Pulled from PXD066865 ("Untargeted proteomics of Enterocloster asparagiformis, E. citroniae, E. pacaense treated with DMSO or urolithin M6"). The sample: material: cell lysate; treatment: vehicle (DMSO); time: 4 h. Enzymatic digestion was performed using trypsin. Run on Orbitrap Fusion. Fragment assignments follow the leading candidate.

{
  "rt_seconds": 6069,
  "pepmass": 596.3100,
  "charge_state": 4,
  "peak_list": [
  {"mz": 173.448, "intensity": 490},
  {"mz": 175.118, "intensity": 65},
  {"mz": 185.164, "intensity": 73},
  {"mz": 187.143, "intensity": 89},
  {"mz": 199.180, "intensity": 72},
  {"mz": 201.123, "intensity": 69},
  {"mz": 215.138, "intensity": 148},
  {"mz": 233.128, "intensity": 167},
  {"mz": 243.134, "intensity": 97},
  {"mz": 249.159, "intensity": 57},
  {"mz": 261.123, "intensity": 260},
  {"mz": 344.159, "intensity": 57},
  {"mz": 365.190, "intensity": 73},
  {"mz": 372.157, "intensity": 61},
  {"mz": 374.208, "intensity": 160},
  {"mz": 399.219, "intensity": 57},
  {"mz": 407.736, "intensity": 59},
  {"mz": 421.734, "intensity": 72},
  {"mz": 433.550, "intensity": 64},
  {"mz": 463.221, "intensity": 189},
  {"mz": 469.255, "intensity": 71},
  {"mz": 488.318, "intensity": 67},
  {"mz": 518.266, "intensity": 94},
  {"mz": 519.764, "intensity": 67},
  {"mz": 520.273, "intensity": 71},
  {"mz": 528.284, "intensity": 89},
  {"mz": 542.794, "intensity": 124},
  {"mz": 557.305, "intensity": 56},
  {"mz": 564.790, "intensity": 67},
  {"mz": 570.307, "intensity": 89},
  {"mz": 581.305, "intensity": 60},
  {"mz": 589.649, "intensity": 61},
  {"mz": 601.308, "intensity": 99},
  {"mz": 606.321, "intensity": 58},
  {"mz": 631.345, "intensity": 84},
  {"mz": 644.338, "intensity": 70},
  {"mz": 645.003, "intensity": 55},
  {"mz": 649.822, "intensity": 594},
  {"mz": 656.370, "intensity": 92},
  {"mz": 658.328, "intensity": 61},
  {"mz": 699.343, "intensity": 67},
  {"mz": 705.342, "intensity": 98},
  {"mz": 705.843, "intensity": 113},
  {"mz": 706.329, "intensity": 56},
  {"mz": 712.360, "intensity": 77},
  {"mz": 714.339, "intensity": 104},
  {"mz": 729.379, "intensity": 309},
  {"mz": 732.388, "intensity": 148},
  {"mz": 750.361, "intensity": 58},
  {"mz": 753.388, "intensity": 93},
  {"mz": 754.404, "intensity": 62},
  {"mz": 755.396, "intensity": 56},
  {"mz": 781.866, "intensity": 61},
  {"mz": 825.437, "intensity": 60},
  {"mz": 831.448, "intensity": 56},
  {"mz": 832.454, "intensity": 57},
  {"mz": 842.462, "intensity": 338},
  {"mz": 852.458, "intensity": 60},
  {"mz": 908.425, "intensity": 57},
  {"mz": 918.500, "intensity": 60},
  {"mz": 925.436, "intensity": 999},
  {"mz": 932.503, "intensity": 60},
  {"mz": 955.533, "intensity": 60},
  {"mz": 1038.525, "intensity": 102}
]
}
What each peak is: y8 = 925.436, y11++ = 649.822, b7 = 842.462, b6 = 729.379, int PY = 261.123, y8++ = 463.221, int PY-CO = 233.128, int PYL = 374.208, int EI-CO = 215.138, b9++ = 542.794, y12-NH3++ = 705.843, y12++ = 714.339, y9 = 1038.525, b5 = 601.308, y12-H2O++ = 705.342, int EI = 243.134, y5 = 570.307, b6-NH3 = 712.360, b6++ = 365.190, b7++ = 421.734, y4 = 469.255, y9++ = 519.764, y6 = 699.343, y11+++ = 433.550, b7-NH3 = 825.437, b8 = 955.533, y8-NH3 = 908.425
Likeliest peptide: TKEIEQIIEPYLPEETGHQK 99%
Elemental formula: C106H168N26O36
Precursor mass error: -0.2 ppm
Backbone bonds with an ion: 10 of 19
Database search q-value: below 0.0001
Protein: Farnesyl diphosphate synthase (CLOSTASPAR_01920, C0CY44)
Taxon: [Clostridium] asparagiforme
Stretches of unproven order: T1-E5, P10-Y11, P13-E14, G17-K20